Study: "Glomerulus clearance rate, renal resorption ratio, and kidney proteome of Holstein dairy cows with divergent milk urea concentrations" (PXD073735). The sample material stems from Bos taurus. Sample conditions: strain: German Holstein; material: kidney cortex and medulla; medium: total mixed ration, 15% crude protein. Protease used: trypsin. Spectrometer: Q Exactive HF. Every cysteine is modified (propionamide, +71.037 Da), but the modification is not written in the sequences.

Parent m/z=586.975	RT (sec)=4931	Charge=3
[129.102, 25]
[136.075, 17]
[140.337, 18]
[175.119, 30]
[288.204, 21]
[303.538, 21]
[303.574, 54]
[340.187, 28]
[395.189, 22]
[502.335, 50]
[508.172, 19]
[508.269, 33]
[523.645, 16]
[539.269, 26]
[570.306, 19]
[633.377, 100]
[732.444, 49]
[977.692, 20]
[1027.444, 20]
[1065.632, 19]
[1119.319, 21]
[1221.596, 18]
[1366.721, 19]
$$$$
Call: PAPEIFENEVMTLLR - near certain
Mods: none | Share of listed intensity explained: 50% | Cleavages seen: 7 of 14 | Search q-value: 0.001 | Taxon: Bos taurus | Stretches of unproven order: P1-E4, F6-E9, T12-L13
Annotated peaks: 175.119 (y(1)); 288.204 (y(2)); 502.335 (y(4)); 633.377 (y(5)); 732.444 (y(6)); 395.189 (b(4)); 508.269 (b(5)); 340.187 (int PEI)